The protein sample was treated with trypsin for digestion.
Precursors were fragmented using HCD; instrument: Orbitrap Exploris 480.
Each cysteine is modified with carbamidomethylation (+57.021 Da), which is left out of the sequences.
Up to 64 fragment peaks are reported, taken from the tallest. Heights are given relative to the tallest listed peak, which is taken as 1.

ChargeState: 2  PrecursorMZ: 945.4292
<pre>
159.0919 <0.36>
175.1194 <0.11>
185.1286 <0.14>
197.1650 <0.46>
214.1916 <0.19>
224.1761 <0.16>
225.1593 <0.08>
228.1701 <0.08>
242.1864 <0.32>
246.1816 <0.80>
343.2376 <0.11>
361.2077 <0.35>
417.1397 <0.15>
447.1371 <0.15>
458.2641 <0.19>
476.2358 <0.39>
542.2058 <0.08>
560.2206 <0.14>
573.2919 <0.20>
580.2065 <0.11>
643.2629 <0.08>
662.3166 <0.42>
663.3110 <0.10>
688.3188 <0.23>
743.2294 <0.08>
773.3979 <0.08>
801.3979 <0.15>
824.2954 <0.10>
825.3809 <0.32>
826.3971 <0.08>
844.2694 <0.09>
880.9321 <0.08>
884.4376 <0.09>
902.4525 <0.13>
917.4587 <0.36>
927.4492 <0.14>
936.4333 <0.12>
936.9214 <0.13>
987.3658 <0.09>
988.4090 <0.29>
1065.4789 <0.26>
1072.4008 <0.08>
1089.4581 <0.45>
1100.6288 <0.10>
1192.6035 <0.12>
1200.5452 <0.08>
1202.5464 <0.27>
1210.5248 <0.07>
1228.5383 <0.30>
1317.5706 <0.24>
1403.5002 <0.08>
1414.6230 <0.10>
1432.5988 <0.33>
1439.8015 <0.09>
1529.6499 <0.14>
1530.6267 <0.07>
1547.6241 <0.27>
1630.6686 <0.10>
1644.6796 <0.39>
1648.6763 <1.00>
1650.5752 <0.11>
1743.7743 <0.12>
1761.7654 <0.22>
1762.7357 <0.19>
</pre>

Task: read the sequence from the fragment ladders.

Precursor m/z 945.4292, charge 2+, neutral mass 1888.844 Da.

y ladder, starting at 19.018 for water plus a proton, read from the C-terminus:
y2 246.1816: +227.1638 = a gap (could be K + V, in either order)
y3 361.2077: +115.0261 = D
y4 476.2358: +115.0281 = D
y5 662.3166: +186.0808 = W
y6 825.3809: +163.0643 = Y
y7 988.4090: +163.0281 = M(+31.99)
y8 1089.4581: +101.0491 = T
y9 1202.5464: +113.0883 = L/I
y10 1317.5706: +115.0242 = D
y11 1432.5988: +115.0282 = D
y12 1547.6241: +115.0253 = D
y13 1648.6763: +101.0522 = T
y14 1761.7654: +113.0891 = L/I
Final y -> MH+: 128.09 = K

b ladder from the N-terminus, baseline proton = 1.007:
b2 242.1864: +241.1791 = a gap (could be K + L/I, in either order)
b3 343.2376: +101.0512 = T
b4 458.2641: +115.0265 = D
b5 573.2919: +115.0278 = D
b6 688.3188: +115.0269 = D
b7 801.3979: +113.0791 = L/I
b8 902.4525: +101.0546 = T
b9 1065.4789: +163.0264 = M(+31.99)
b10 1228.5383: +163.0594 = Y
b11 1414.6230: +186.0847 = W
b12 1529.6499: +115.0269 = D
b13 1644.6796: +115.0297 = D
Last b ion to MH+ minus water: 227.16 = a gap (could be K + V, in either order)

Partial sequence: KLTDDDLTM(diox)YWDD{227.1638}. Read L as L or I.

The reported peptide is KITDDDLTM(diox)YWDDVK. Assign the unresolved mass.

- VK: calculated 227.163, observed 227.1638
Peptide mass: 1888.840 Da (calculated).

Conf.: fairly confident
Peaks accounted for: 246.1816 = y2; 361.2077 = y3; 476.2358 = y4; 662.3166 = y5; 825.3809 = y6; 988.4090 = y7; 1089.4581 = y8; 1202.5464 = y9; 1317.5706 = y10; 1432.5988 = y11; 1547.6241 = y12; 1648.6763 = y13; 1761.7654 = y14; 242.1864 = b2; 343.2376 = b3; 458.2641 = b4; 573.2919 = b5; 688.3188 = b6; 801.3979 = b7; 902.4525 = b8; 1065.4789 = b9; 1228.5383 = b10; 1414.6230 = b11; 1529.6499 = b12; 1644.6796 = b13; 228.1701 = y2-18; 1630.6686 = y13-18; 224.1761 = b2-18; 225.1593 = b2-17; 884.4376 = b8-18; 1210.5248 = b10-18; 214.1916 = a2; 1200.5452 = a10; 936.4333 = p-18(2+); 936.9214 = p-17(2+); 417.1397 = WDD internal; 447.1371 = TDDD internal; 580.2065 = YWDD internal; 159.0919 = imm W